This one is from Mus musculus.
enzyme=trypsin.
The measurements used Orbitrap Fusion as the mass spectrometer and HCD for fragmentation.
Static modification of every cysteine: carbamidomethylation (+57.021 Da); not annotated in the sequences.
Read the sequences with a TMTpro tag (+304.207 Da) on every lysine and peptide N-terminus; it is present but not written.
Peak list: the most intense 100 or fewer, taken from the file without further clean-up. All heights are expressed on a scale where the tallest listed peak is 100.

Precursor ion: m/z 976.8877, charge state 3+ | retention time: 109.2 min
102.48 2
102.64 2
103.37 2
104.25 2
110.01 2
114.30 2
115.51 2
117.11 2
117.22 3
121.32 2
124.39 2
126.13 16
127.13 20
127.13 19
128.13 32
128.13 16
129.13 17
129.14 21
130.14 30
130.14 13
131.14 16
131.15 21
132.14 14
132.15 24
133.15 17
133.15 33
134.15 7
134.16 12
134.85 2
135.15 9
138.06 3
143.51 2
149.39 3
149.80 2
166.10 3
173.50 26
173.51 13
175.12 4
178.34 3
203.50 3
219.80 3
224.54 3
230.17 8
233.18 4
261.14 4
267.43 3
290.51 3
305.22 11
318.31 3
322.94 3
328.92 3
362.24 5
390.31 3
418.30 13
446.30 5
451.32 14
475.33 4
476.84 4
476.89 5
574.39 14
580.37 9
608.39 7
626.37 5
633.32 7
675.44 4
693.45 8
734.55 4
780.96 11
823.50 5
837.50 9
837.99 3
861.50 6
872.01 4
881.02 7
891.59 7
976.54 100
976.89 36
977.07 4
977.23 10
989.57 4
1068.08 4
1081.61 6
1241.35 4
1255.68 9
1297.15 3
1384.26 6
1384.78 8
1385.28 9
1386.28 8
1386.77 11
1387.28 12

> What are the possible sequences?
GPKPGGLGSGSGISSGTETLEK (prob. 0.99)

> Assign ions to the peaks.
126.13 tag reporter, 127.13 tag reporter, 127.13 tag reporter, 128.13 tag reporter, 128.13 tag reporter, 129.13 tag reporter, 129.14 tag reporter, 130.14 tag reporter, 130.14 tag reporter, 131.14 tag reporter, 131.15 tag reporter, 132.14 tag reporter, 132.15 tag reporter, 133.15 tag reporter, 133.15 tag reporter, 134.15 tag reporter, 134.16 tag reporter, 135.15 tag reporter, 305.22 whole tag, 362.24 b1, 446.30 b3 2+, 451.32 y1, 580.37 y2, 608.39 b7 2+, 675.44 y3-H2O, 693.45 y3, 780.96 b12 2+, 837.50 b13 2+, 837.99 b13 2+ 13C, 872.01 b14-H2O 2+, 881.02 b14 2+, 891.59 b3, 976.89 p 3+, 977.23 p 3+ 13C, 1068.08 b18 2+, 1081.61 y7, 1255.68 y9

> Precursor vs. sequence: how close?
The calculated value is m/z 976.8868, and the resulting error is +0.9 ppm.